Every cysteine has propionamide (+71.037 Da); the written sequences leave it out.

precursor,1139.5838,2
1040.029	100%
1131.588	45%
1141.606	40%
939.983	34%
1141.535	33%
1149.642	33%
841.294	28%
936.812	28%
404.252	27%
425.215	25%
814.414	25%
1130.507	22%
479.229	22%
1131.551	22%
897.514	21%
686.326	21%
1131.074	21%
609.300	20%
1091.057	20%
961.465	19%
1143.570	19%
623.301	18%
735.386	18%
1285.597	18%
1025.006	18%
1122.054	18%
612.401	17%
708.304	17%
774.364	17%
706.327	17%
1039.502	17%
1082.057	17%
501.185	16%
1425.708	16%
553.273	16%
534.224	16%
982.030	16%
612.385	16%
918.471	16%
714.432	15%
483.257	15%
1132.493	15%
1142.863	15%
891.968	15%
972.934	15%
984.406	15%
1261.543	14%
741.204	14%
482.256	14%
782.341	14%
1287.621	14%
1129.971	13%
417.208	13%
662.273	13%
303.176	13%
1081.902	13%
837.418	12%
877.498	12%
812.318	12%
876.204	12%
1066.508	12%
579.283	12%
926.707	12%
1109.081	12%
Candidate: QAPQATSGLM(ox)EPPGPSTPIVQR, weak
Peaks accounted for: y2 303.176, y5 612.385, y8 897.514, y17²⁺ 891.968, y20²⁺ 1040.029, b4 425.215, b11 1130.507, y18-H2O²⁺ 918.471, b5-NH3 479.229, b6-H2O 579.283, b9-NH3 837.418, b11-CH4SO 1066.508, parent-NH3²⁺ 1131.074

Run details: Sample source (organism): Homo sapiens. Enzyme used for proteolysis: trypsin. Instrument | timsTOF Pro.